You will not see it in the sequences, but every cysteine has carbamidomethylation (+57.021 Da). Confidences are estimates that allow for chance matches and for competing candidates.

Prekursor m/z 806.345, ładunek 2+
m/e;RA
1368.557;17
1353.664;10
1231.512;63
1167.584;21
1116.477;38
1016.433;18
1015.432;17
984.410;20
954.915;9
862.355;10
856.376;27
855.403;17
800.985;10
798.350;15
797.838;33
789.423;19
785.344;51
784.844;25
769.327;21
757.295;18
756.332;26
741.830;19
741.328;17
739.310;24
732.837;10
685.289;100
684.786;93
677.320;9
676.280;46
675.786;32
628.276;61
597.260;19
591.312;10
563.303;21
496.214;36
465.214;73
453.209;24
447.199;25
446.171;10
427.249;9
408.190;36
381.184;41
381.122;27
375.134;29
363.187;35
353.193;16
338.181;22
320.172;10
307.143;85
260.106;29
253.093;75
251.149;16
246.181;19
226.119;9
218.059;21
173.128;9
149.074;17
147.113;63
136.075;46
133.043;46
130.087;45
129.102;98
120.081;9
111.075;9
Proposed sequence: (carb)-SIHDTCVQYGTCK
Posterior probability: 0.90
Intensity explained: 73%; Bond coverage: 12 of 12; Neutral mass: 1610.675 Da; Order taken from the database: none
Peak identities:
147.113: y1 +K
307.143: y2 +C
408.190: y3 +T
465.214: y4 +G
628.276: y5 +Y
756.332: y6 +Q
855.403: y7 +V
1015.432: y8 +C
1116.477: y9 +T
1231.512: y10 +D
1368.557: y11 +H
684.786: y11++
741.328: y12++ +I
381.184: b3 +(carb)-SIH
496.214: b4 +D
597.260: b5 +T
757.295: b6 +C
984.410: b8 +VQ
129.102: y1-H2O
130.087: y1-NH3
447.199: y4-H2O
739.310: y6-NH3
675.786: y11-H2O++
676.280: y11-NH3++
226.119: b2-H2O
353.193: a3
797.838: prec-NH3++
251.149: internal IH
253.093: internal HD
260.106: internal CV
133.043: Imm-C(cam)
136.075: Imm-Y
685.289: y11++ isotope
741.830: y12++ isotope
1016.433: y8 isotope

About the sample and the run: In terms of species, the sample is from Nematostella vectensis. Protein digestion was performed with trypsin. Acquired on Q Exactive with HCD.